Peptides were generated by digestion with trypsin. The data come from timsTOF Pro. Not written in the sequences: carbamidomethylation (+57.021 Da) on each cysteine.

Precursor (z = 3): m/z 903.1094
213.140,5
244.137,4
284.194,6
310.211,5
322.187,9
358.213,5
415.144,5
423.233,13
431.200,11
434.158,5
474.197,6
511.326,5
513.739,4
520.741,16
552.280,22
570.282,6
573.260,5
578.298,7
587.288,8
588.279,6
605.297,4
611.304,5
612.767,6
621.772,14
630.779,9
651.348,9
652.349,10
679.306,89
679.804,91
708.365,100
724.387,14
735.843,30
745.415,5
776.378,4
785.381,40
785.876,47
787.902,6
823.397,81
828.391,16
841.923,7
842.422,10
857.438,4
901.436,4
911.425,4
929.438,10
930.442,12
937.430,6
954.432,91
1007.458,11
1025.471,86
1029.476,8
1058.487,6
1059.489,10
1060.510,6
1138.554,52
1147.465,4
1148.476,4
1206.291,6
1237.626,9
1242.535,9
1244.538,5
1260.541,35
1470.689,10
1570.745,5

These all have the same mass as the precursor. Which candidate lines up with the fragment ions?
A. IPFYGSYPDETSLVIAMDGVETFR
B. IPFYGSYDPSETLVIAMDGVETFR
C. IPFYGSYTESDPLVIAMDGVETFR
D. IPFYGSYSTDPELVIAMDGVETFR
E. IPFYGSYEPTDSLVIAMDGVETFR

The answer is C. Matched b and y ions per candidate: 14 for A, 14 for B, 18 for C, 14 for D and 14 for E.

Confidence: strong, 95%
Annotation: 310.211 = internal PLV; 322.187 = y2; 358.213 = b3; 423.233 = y3; 552.280 = y4; 578.298 = b5; 651.348 = y5; 708.365 = y6; 724.387 = y13++; 823.397 = y7; 828.391 = b7; 911.425 = b8-H2O; 929.438 = b8; 954.432 = y8; 1007.458 = y9-H2O; 1025.471 = y9; 1058.487 = b9; 1138.554 = y10; 1237.626 = y11; 1242.535 = b11-H2O; 1260.541 = b11; 1470.689 = b13